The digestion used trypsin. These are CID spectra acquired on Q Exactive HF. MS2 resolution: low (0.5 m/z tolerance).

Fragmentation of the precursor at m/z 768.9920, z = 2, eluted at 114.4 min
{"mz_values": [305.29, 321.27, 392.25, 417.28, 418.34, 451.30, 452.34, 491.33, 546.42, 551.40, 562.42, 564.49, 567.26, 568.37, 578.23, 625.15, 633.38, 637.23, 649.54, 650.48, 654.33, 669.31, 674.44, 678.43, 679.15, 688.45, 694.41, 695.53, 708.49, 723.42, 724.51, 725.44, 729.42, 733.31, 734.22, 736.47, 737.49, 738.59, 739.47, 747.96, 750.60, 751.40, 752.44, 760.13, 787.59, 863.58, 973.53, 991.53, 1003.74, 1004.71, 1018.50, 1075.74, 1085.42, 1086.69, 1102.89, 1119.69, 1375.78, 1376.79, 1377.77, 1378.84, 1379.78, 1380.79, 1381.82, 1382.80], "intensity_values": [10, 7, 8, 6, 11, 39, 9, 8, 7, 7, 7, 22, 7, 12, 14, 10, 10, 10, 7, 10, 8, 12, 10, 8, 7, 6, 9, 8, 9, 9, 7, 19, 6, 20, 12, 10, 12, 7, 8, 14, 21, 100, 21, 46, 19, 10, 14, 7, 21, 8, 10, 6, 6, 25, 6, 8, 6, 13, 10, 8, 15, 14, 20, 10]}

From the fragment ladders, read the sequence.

The precursor sits at m/z 768.9920 with charge 2+, so the neutral mass is 1535.969 Da.

y series read C-terminus first; origin at water plus a proton (19.018):
y1 451.30: +432.28 = K(+304.21)
y2 564.49: +113.19 = L/I
y3 750.60: +186.11 = W
y4 863.58: +112.98 = L/I
y5 991.53: +127.95 = Q
y6 1119.69: +128.16 = Q
The gap from the last y ion to the whole peptide (MH+) is 417.29, which corresponds to L/I with the terminal +304.21

b series, N-terminal residue first, counted from a proton (1.007):
b1 418.34: +417.33 = L/I with the terminal +304.21
b3 674.44: +256.10 = possibly Q + Q
b4 787.59: +113.15 = L/I
b5 973.53: +185.94 = W
b6 1086.69: +113.16 = L/I
Last b ion to whole peptide (MH+, less water): 432.28 = K(+304.21)

(tmtpro)-LQQLWLK(tmtpro), calculated mass 1535.968 Da, is the peptide that was matched. Telling L from I takes more than these masses.

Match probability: 0.99
What each peak is: 760.13 precursor-H2O++ | 451.30 y1 | 1086.69 b6 | 564.49 y2 | 750.60 y3 | 787.59 b4 | 973.53 b5 | 418.34 b1 | 863.58 y4 | 674.44 b3 | 452.34 y1 isotope | 1119.69 y6 | 991.53 y5